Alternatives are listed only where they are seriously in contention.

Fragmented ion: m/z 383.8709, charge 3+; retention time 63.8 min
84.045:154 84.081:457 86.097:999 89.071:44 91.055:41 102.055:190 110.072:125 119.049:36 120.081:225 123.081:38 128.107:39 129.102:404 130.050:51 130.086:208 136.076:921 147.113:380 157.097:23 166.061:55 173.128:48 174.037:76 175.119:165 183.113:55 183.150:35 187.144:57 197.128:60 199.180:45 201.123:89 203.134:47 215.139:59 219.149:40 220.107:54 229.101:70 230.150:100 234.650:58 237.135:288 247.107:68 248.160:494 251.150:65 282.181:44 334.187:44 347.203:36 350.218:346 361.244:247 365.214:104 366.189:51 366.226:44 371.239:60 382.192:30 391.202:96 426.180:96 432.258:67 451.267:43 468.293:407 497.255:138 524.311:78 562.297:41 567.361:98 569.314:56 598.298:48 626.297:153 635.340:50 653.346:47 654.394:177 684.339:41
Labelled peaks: 84.045 imm(E-H2O), 84.081 imm(K-NH3), 86.097 imm(L/I), 102.055 imm(E), 110.072 imm(H), 129.102 y1-H2O+, 130.086 y1-NH3+, 136.076 imm(Y), 147.113 y1+, 187.144 int(IT-CO), 197.128 int(IT-H2O), 215.139 int(IT), 230.150 y2-H2O+, 237.135 b2+, 248.160 y2+, 251.150 int(HL), 350.218 b3+, 361.244 y3+, 497.255 b4+, 524.311 y4+, 562.297 b5-CH4SO+, 598.298 a5+, 626.297 b5+, 635.340 y5-H2O+, 653.346 y5+
Shortlist:
- VHLM[Oxidation]EYITK [firm, 99%]
PTMs: oxidation on M4 | Error: +0.8 ppm | Matched intensity: 68% | Backbone bonds with an ion: 7 of 8 | Species: Mus musculus | Order taken from the database: V1-H2

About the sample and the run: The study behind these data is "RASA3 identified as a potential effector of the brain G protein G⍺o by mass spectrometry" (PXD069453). Sample species: Mus musculus. Sample details: material: whole brain lysate immunoprecipitate; treatment: anti-Gαo IP, GTPγS; dose: 100 µM nucleotide; extract: gel plug in-gel tryptic digest. The peptides come from proteins digested with trypsin. Instrument of acquisition: Q Exactive Plus.